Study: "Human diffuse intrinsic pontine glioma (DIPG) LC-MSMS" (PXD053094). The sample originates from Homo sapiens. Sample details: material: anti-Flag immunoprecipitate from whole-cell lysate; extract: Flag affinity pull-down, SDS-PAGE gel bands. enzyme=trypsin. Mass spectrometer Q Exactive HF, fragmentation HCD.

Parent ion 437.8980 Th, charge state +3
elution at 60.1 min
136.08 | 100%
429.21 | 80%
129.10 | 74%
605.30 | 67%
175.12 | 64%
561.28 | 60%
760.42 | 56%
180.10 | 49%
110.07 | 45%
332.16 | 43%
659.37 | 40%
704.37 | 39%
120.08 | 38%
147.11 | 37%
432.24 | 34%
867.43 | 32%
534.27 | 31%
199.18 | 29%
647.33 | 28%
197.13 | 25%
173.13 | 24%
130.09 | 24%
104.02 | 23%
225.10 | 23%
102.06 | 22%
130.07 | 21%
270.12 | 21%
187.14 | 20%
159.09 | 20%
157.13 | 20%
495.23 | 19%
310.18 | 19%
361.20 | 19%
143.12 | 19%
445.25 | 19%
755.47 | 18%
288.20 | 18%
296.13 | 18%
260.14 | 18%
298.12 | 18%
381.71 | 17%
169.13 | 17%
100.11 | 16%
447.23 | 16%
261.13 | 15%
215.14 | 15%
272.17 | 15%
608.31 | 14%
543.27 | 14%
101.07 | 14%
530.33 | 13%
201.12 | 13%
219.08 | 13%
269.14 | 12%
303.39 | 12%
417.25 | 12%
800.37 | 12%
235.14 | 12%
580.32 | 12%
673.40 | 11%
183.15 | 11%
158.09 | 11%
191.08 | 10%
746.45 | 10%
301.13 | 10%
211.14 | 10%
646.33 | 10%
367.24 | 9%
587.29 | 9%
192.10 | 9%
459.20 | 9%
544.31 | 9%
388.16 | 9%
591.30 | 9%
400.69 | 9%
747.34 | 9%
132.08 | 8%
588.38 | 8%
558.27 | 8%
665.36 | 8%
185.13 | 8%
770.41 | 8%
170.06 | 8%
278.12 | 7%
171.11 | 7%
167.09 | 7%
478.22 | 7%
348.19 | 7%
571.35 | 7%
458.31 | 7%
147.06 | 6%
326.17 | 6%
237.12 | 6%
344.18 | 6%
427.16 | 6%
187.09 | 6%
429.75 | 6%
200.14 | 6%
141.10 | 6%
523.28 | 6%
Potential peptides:
#1 LM[Oxidation]ALYVASHYK (confident)
Calculated monoisotopic mass: 1310.6693 Da
Mass error: +2.2 ppm
Share of listed intensity explained: 35%
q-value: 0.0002
Neutral mass: 1310.672 Da
Interpreted peaks:
147.11,y_1
310.18,y_2
447.23,y_3
534.27,y_4
605.30,y_5
704.37,y_6
867.43,y_7
261.13,b_2
332.16,b_3
445.25,b_4
608.31,b_5
129.10,y_1-H2O
130.09,y_1-NH3
587.29,y_5-H2O
344.18,y_6-NH3^2
197.13,b_2-CH4SO
544.31,b_5-CH4SO
580.32,a_5
278.12,ASH-H2O internal
296.13,ASH internal
348.19,ALY internal
459.20,ASHY internal
495.23,M[Oxidation]ALY internal
110.07,imm H
136.08,imm Y